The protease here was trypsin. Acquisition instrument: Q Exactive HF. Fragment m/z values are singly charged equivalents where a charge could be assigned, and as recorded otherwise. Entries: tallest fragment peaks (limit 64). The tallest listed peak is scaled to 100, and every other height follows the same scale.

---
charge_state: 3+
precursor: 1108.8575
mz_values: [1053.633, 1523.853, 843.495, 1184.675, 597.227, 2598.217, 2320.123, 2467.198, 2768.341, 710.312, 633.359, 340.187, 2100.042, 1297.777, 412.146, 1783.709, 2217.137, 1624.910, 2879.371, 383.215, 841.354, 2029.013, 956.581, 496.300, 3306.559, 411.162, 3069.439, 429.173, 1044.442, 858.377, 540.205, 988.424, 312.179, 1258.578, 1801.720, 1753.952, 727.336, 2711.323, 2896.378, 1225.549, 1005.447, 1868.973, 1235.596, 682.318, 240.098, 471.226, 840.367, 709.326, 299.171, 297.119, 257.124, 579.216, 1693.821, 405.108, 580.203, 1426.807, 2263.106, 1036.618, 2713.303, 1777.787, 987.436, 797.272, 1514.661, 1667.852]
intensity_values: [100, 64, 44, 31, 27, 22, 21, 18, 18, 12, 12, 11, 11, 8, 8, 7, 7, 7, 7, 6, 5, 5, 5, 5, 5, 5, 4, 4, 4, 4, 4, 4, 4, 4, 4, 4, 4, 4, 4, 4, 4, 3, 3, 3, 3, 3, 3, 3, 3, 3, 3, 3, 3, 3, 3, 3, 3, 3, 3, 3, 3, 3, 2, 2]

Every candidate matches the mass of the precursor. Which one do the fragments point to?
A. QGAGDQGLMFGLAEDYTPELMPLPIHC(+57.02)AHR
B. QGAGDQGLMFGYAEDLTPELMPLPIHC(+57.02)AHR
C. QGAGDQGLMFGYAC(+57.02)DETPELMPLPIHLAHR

C

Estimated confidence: confident, 99%
Assigned peaks: y9 at 1053.633, y13 at 1523.853, y7 at 843.495, y10 at 1184.675, b7-17 at 597.227, y22 at 2598.217, y20 at 2320.123, y21 at 2467.198, y24 at 2768.341, b8-17 at 710.312, y5 at 633.359, int PEL at 340.187, y18 at 2100.042, b5-17 at 412.146, b17-18 at 1783.709, y14 at 1624.910, y25-17 at 2879.371, y3 at 383.215, b9-17 at 841.354, y17 at 2029.013, y8 at 956.581, y4 at 496.300, b5-18 at 411.162, b5 at 429.173, b9 at 858.377, b6-17 at 540.205, b10-17 at 988.424, y2 at 312.179, b17 at 1801.720, y15 at 1753.952, b8 at 727.336, y23 at 2711.323, y25 at 2896.378, b10 at 1005.447, y16 at 1868.973, b3-17 at 240.098, int PELM at 471.226, b9-18 at 840.367, b8-18 at 709.326, int QGL at 299.171, b4-17 at 297.119, b3 at 257.124, int C(+57.02)DE at 405.108, y12 at 1426.807, y19 at 2263.106, y9-17 at 1036.618, b10-18 at 987.436